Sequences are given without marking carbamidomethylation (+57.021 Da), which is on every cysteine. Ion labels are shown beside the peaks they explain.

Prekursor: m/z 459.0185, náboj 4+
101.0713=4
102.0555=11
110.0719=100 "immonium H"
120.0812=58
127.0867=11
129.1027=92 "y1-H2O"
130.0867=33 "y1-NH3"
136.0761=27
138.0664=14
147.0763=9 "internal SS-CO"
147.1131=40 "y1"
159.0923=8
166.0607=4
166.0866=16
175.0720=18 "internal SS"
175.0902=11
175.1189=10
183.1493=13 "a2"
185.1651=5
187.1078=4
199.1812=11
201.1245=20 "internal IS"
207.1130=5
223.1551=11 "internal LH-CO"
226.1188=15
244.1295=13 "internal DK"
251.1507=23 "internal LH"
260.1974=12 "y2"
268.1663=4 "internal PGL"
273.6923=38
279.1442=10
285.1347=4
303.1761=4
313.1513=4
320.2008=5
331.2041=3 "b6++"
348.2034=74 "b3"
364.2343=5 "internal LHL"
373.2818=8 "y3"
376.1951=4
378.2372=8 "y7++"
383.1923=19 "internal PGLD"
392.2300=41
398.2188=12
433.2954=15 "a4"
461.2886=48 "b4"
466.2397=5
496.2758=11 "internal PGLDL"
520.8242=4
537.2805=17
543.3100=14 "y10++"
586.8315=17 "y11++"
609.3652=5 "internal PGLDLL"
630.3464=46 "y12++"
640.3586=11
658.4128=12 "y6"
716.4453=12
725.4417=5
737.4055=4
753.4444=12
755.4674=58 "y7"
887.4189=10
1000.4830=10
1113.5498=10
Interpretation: PLHLISSSDKPGLDLLK (prob. 0.99)
Modifications: none | Formula: C83H141N21O25 | Theoretical neutral mass: 1832.0407 Da | Mass error: +2.3 ppm | Cleavages seen: 10 of 16 | Protein: Intermembrane lipid transfer protein VPS13C (VPS13C, Q709C8) | Location: 976-992 | Species: Homo sapiens | Measured neutral mass: 1832.045 Da

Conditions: The sample under study is from Homo sapiens. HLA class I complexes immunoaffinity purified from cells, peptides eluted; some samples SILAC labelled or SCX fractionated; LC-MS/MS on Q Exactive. Recorded for this sample: material: cells; extract: HLA class I bound peptides (immunoprecipitation); fraction: SCX fraction 3. Ions fragmented via HCD.